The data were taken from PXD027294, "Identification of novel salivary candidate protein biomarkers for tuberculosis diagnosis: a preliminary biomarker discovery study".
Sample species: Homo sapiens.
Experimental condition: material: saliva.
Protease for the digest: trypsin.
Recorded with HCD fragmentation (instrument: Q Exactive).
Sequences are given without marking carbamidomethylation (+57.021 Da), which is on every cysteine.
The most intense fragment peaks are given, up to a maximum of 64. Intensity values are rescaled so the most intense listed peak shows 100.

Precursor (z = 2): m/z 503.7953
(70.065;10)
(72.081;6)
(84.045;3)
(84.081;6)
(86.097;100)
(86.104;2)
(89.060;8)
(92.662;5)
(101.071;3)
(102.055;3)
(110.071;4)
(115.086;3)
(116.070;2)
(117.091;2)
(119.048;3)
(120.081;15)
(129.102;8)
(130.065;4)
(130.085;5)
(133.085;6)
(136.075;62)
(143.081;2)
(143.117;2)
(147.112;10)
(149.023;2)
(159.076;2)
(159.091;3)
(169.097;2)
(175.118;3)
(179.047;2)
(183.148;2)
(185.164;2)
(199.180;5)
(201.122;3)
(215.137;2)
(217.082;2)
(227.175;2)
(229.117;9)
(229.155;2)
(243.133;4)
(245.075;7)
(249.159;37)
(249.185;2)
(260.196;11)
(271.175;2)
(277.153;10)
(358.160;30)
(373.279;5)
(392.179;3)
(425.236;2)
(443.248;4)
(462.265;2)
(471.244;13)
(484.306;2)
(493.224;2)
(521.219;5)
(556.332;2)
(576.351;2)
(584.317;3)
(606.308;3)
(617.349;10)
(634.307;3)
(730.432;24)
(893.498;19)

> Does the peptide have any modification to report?
None.

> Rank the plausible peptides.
{"IYLDELIK": "firm"}

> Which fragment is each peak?
y1 (147.112), y2 (260.196), y3 (373.279), y5 (617.349), y6 (730.432), y7 (893.498), b2 (277.153), b5 (634.307), y1-H2O (129.102), y1-NH3 (130.085), y4-H2O (484.306), a2 (249.159), a5 (606.308), int(LI-CO) (199.180), int(LD-CO) (201.122), int(EL-CO) (215.137), int(DE-CO) (217.082), int(LI) (227.175), int(LD) (229.117), int(EL) (243.133), int(DE) (245.075), int(LDE) (358.160), int(YLD) (392.179), int(LDEL) (471.244), int(YLDE) (521.219), imm. E-H2O (84.045), imm. K-NH3 (84.081), imm. L/I (86.097), imm. E (102.055), imm. Y (136.075)

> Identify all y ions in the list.
y1, y2, y3, y5, y6 and y7.